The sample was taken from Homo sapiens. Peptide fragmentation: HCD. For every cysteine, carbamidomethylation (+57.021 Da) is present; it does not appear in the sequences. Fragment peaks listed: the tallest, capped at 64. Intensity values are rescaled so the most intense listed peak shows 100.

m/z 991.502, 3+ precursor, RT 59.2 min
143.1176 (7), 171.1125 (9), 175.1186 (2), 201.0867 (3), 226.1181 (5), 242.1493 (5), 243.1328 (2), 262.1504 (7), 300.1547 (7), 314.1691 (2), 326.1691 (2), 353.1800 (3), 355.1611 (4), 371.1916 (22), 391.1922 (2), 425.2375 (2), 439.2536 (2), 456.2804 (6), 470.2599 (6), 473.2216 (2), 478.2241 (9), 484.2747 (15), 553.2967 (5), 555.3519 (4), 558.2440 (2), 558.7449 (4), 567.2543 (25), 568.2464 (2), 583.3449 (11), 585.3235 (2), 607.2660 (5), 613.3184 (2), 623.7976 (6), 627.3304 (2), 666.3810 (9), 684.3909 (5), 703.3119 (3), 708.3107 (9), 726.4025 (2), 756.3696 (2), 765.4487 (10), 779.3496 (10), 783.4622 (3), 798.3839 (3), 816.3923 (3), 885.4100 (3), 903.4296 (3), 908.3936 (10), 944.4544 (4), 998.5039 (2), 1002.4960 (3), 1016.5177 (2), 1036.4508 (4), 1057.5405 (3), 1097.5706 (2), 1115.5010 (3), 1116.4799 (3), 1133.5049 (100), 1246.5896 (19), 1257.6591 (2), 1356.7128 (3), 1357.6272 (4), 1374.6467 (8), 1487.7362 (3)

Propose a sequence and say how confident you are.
{"GLEAIVTVTETLEELQLPQEATESESR": "99%"}

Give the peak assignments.
y10 1133.5049; y10++ 567.2543; b4 371.1916; y11 1246.5896; b5 484.2747; b6 583.3449; y8 908.3936; y7 779.3496; b8-H2O 765.4487; y4 478.2241; b2 171.1125; y6 708.3107; b7-H2O 666.3810; y12 1374.6467; b3 300.1547; a2 143.1176; y2 262.1504; a5 456.2804; y11++ 623.7976; internal LQ 242.1493; internal PQ 226.1181; y5 607.2660; b7 684.3909; y9 1036.4508; internal PQE 355.1611; a6 555.3519; y10-NH3++ 558.7449; y12-NH3 1357.6272; y10-H2O 1115.5010; y13 1487.7362; internal EA 201.0867; y10-NH3 1116.4799; b8 783.4622; b13 1356.7128; b4-H2O 353.1800; internal LEA 314.1691; internal ETLE 473.2216; internal LE 243.1328; y3 391.1922; y1 175.1186

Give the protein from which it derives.
Brevican core protein (BCAN, Q96GW7), residues 376 to 402.

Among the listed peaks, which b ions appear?
b2, b3, b4, b5, b6, b7, b8 and b13.

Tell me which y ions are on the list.
y1, y2, y3, y4, y5, y6, y7, y8, y9, y10, y11, y12 and y13.